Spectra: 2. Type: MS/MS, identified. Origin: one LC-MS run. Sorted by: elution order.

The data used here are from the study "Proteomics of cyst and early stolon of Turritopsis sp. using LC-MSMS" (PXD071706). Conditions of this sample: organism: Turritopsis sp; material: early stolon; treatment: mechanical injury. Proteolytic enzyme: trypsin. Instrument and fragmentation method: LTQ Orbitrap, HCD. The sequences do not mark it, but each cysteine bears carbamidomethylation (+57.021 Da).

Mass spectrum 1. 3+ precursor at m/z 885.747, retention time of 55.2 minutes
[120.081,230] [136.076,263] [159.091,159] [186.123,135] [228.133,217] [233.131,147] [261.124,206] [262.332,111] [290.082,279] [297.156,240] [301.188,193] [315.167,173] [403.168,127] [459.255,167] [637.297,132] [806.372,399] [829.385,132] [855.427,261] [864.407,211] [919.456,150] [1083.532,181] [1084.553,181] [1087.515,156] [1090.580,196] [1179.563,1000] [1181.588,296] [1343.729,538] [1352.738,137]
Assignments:
ion	m/z
y3+	301.19
y5+	459.26
y8+	806.37
y9+	919.46
y11+	1179.56
y20++	1083.53
b2+	290.08
b3+	403.17
int(IN)	228.13
int(PY-CO)	233.13
int(PY)	261.12
Y immonium	136.08
Top hit: CELSSSQQTDINLPYLTMDASGPK (prob. 0.90)
PTMs: only the fixed ones
Intensity explained: 50%

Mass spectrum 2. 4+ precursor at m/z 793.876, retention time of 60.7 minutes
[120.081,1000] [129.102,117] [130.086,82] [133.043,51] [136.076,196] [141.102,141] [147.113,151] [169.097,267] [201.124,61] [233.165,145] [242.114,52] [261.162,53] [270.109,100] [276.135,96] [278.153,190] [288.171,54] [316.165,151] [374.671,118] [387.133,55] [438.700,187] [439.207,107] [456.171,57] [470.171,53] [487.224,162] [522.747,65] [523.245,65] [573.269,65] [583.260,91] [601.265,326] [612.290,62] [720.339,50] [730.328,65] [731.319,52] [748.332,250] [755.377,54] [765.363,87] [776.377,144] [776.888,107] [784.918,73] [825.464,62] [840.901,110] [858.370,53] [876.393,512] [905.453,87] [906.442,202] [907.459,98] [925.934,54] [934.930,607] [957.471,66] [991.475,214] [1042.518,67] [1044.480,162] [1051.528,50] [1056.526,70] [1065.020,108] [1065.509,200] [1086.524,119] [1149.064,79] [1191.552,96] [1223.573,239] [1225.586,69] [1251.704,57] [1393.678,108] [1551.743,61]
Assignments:
ion	m/z
y1+	147.11
y2+	278.15
y6+	755.38
y8+	957.47
y9+	1086.52
y10+	1223.57
y10++	612.29
y12+	1393.68
y17++	934.93
b3+	387.13
y1-H2O+	129.10
y1-NH3+	130.09
a1+	133.04
F immonium	120.08
Y immonium	136.08
Top hit: CPEVLFQPSFVGM(ox)EAAGIHETTYNSIMK (prob. 0.90)
PTMs: oxidation on M13
Intensity explained: 35%